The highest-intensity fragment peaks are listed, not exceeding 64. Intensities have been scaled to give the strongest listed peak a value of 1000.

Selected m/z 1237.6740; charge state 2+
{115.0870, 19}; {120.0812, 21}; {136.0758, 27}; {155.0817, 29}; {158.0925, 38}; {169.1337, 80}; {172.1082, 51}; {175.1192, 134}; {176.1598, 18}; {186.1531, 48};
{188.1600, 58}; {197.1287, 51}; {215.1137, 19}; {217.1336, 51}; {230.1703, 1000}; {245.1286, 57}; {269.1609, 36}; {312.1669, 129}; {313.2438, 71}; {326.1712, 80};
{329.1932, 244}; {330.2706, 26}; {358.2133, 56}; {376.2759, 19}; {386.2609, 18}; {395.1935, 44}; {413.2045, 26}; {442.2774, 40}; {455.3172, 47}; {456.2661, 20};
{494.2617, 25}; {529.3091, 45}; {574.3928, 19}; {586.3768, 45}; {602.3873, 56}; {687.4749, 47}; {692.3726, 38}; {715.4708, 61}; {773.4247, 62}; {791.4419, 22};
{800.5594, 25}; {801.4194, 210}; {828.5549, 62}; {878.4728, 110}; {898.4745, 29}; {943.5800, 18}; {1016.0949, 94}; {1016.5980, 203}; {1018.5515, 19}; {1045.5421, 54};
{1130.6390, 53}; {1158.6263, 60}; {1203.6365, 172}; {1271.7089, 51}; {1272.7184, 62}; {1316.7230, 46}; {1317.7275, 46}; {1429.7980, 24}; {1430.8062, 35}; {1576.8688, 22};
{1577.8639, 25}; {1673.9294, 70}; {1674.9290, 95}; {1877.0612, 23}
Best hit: (tmt)-DLDK(succ)PFLLPVESVYSIPGR, 90%
PTMs: a TMT 6/10/11-plex tag on the N-terminus and succinylation on K4 | Chemical formula: C112[13C]4H181N24[15N]O34 | Monoisotopic mass: 2473.3307 Da | Mass error: +1.1 ppm | Cleavages seen: 12 of 18 | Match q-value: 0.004 | Precursor neutral mass: 2473.333 Da | Residues the ladder does not order: D1-K4, P9-E11, P17-G18
Peak assignments:
230.1703 whole tag
329.1932 y3
801.4194 b4
1203.6365 y11
175.1192 y1
312.1669 y3-NH3
878.4728 y8
1674.9290 y15 M+1
326.1712 internal PVE
1673.9294 y15
773.4247 y7-H2O
1272.7184 b8 M+1
1158.6263 b7
358.2133 internal PFL
1045.5421 b6
1271.7089 b8
1317.7275 y12 M+1
1316.7230 y12
529.3091 y5
442.2774 y4
692.3726 y6
158.0925 y1-NH3
1430.8062 y13 M+1
898.4745 b5
136.0758 imm. Y
413.2045 internal PVES
1577.8639 y14 M+1
1429.7980 y13
791.4419 y7
1576.8688 y14
120.0812 imm. F
215.1137 y2-NH3

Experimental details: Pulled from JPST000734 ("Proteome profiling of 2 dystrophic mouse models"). Material from Mus musculus was analysed. Recorded for this sample: strain: C57BL/6 background; material: tibialis anterior muscle; health: mixed: healthy and Duchenne muscular dystrophy models; time: 80 weeks of age; multiplexed genotypes: wild type, mdx, mdx52 (3 mice each); fraction: IEF fraction 09. The enzyme used for digestion was trypsin. MS instrument: Q Exactive | fragmentation: HCD.